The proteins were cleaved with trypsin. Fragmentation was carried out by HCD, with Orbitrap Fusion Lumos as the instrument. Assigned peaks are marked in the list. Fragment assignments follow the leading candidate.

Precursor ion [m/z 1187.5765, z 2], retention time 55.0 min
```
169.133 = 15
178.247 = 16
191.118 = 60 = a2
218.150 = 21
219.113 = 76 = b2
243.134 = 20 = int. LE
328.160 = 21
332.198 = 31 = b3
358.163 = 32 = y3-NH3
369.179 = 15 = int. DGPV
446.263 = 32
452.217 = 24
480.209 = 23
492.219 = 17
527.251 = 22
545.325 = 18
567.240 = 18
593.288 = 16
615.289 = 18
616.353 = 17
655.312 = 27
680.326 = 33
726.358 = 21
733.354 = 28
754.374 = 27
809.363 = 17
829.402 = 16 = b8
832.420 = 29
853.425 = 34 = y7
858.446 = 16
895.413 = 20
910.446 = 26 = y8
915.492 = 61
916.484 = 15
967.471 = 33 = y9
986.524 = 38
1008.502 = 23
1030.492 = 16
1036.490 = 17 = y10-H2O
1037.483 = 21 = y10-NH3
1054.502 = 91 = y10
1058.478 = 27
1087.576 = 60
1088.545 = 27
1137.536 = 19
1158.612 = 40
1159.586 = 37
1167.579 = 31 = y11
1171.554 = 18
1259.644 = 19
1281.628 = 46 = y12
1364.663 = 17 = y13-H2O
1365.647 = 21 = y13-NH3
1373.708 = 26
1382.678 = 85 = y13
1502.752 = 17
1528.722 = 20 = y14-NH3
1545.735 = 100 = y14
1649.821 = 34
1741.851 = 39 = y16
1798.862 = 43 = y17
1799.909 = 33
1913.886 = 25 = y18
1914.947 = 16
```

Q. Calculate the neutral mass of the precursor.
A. The value is 2373.138 Da, the product of (m/z − 1.00728) and 2.

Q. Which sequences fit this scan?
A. AFLEDGPVYTNISGGPHMIENL - near certain

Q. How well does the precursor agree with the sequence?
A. Expected m/z 1187.5728; deviation +3.1 ppm.

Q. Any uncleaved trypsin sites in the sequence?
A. There are none.